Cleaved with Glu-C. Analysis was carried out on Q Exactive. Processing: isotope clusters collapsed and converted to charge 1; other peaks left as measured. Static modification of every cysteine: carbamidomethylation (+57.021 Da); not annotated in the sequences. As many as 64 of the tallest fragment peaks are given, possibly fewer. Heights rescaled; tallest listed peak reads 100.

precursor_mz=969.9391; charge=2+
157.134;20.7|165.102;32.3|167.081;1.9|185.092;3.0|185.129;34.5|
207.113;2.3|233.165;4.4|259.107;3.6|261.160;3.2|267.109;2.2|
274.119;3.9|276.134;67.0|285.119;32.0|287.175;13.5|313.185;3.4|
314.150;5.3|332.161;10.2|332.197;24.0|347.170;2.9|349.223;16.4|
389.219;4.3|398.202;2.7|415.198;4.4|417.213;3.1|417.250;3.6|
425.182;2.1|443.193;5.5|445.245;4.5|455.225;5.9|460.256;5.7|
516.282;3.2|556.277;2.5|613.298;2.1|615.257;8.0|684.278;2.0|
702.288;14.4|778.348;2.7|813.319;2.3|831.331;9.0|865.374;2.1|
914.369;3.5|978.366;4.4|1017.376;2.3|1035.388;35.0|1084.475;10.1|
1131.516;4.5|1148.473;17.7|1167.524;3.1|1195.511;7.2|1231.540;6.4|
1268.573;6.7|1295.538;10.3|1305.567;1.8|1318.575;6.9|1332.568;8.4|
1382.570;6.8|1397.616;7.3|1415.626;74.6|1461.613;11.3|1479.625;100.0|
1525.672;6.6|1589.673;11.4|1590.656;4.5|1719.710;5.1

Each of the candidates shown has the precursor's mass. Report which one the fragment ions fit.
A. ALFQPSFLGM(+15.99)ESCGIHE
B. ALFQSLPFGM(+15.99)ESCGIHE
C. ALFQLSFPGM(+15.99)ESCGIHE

The answer is A.

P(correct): 99%
Ion assignments:
1479.625 y13
1415.626 y13-CH4SO
276.134 int(FQ)
1035.388 y9
185.129 b2
285.119 y2
332.197 b3
157.134 a2
1148.473 y10
702.288 y6
1589.673 y14-H2O
1461.613 y13-H2O
1295.538 y11
332.161 int(PSF)
1084.475 y10-CH4SO
831.331 y7
615.257 y5
1318.575 y12-CH4SO
1382.570 y12
1231.540 y11-CH4SO
455.225 y4
460.256 b4
314.150 int(PSF-H2O)
1590.656 y14-NH3
445.245 int(PSFL)
233.165 int(LF-CO)
978.366 y8
389.219 int(LFQ)
914.369 y8-CH4SO
261.160 int(LF)
185.092 int(PS)
398.202 y3
813.319 y7-H2O
1017.376 y9-H2O
267.109 y2-H2O
684.278 y6-H2O
167.081 int(PS-H2O)